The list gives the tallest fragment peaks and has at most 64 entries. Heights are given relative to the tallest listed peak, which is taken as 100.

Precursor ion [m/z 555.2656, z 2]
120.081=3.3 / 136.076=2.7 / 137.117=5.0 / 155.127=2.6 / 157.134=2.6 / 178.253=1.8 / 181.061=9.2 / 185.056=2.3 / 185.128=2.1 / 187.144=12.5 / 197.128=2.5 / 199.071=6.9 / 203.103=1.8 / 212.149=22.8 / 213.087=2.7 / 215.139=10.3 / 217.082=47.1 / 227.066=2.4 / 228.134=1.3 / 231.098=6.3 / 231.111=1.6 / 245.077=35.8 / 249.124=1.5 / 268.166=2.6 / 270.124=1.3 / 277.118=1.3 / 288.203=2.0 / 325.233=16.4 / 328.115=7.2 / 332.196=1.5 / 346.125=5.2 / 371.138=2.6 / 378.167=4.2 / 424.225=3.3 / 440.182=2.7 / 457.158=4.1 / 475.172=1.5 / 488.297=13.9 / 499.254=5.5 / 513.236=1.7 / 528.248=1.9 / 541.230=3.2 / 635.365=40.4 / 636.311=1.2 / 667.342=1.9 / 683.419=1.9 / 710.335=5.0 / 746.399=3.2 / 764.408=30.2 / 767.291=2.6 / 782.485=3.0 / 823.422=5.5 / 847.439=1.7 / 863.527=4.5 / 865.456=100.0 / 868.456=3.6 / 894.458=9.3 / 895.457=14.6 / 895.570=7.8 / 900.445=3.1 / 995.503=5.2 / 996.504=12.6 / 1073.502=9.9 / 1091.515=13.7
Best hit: DETEFYLGK(+8) (0.99)
Modifications: a heavy SILAC label on K9; Molecular formula: C44[13C]6H72N8[15N]2O18; Calculated monoisotopic mass: 1108.5168 Da; Precursor mass error: -0.1 ppm; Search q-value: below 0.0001; Neutral mass: 1108.517 Da
Peak labels:
120.081,imm(F)
136.076,imm(Y)
137.117,y1-18
155.127,y1
203.103,ET-28 internal
212.149,y2
213.087,ET-18 internal
217.082,a2
227.066,b2-18
231.098,ET internal
245.077,b2
249.124,EF-28 internal
277.118,EF internal
325.233,y3
328.115,b3-18
346.125,b3
378.167,TEF internal
424.225,y7-18^2
440.182,EFY internal
457.158,b4-18
475.172,b4
488.297,y4
541.230,TEFY internal
635.365,y5
746.399,y6-18
764.408,y6
767.291,b6-18
847.439,y7-18
865.456,y7

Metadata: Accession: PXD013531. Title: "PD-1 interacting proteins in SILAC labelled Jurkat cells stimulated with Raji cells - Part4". The analysed material came from Homo sapiens. Jurkat-PD-1-OST cells mixed with SILAC heavy (Lys8/Arg10) Raji cells plus SEE, lysed in n-dodecyl-β-maltoside, Strep-Tactin affinity purification, trypsin digestion; Orbitrap Fusion Lumos HCD data-dependent acquisition. Cleaved with trypsin. The instrument was Orbitrap Fusion Lumos. Where isotope peaks gave a fragment's charge, it was converted to its singly charged m/z.